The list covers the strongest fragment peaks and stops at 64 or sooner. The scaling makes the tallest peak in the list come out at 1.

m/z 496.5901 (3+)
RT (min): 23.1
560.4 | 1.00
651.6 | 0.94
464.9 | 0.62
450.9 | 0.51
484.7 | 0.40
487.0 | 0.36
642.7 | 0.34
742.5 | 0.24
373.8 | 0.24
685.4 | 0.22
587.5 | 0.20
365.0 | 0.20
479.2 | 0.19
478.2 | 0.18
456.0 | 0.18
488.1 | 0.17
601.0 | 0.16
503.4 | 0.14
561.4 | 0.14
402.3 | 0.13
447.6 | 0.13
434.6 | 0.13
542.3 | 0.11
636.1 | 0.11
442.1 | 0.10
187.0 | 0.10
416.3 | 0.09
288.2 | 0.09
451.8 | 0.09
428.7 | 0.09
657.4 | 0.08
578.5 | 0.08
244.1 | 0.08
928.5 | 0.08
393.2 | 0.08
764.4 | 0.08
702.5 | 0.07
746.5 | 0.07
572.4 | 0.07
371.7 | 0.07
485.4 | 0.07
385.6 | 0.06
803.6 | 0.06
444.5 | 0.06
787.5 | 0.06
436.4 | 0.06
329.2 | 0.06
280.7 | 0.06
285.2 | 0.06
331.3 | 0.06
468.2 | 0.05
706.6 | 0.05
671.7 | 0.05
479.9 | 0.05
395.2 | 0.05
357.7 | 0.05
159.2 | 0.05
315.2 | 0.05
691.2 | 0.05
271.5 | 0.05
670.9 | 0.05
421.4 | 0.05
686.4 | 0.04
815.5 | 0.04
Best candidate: GEQKEIGWGSQIR, probability 99%
Modifications: none | Calculated monoisotopic mass: 1486.7528 Da | Precursor mass error: -2.9 ppm | Matched intensity: 60% | Bonds covered: 10 of 12 | From protein: Peptide chain release factor 2 (prfB, P28367) | Position in protein: 311-323 | Measured neutral mass: 1486.748 Da
Marked peaks:
288.2  y2
416.3  y3
503.4  y4
560.4  y5
746.5  y6
373.8  y6++
803.6  y7
402.3  y7++
587.5  y10++
651.6  y11++
187.0  b2
315.2  b3
572.4  b5
685.4  b6
742.5  b7
371.7  b7++
928.5  b8
464.9  b8++
601.0  b11++
657.4  b12++
542.3  y5-H2O
365.0  y6-H2O++
578.5  y10-H2O++
642.7  y11-H2O++
456.0  b8-H2O++
561.4  y5 isotope
686.4  b6 isotope

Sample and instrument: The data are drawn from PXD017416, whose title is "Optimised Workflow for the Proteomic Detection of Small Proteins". Source organism: Bacillus subtilis subsp. subtilis str. 168. The sample: strain: 168 trp+; material: cells (intracellular proteins); extract: Arg-C digest; method: LTQ Orbitrap Elite, CID. Frag. method: CID. Expect fragment mass errors of up to 0.5 m/z.